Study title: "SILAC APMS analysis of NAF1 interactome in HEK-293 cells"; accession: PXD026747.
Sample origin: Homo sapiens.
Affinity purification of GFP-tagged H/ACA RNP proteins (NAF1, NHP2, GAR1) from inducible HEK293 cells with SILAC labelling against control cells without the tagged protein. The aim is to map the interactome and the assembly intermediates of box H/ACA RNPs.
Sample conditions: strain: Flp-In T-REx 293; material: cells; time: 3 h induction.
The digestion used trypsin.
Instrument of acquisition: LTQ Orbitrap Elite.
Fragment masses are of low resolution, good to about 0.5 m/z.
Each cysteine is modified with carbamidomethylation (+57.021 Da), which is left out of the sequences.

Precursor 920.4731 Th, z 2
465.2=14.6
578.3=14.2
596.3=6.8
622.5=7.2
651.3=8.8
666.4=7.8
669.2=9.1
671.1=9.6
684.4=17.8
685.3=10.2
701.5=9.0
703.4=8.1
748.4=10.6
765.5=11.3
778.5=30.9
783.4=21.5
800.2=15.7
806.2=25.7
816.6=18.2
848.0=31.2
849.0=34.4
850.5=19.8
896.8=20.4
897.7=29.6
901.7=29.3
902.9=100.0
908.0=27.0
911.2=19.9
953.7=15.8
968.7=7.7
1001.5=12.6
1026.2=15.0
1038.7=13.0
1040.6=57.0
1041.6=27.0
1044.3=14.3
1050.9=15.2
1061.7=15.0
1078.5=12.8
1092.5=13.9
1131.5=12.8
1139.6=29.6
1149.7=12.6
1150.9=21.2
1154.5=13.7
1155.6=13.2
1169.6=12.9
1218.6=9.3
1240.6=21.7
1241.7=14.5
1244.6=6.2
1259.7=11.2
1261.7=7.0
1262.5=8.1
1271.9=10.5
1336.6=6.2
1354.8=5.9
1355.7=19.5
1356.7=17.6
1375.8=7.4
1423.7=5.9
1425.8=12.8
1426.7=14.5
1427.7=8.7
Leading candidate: GNNQADTVDFSIISVAGK[Label:2H(4)] - confident, 99%
PTMs: a SILAC label on K18
Molecular formula: C78H122[2H]4N22O29
Precursor error: +0.2 ppm
Bonds covered: 8 of 17
Species: Homo sapiens
Peaks accounted for: 465.2 y5+, 578.3 y6+, 778.5 y8+, 800.2 b8+, 1040.6 y10+, 1041.6 y10+ isotope, 1131.5 b11-H2O+, 1139.6 y11+, 1240.6 y12+, 1241.7 y12+ isotope, 1244.6 b12-H2O+, 1262.5 b12+, 1355.7 y13+, 1356.7 y13+ isotope, 1375.8 b13+, 1426.7 y14+, 1427.7 y14+ isotope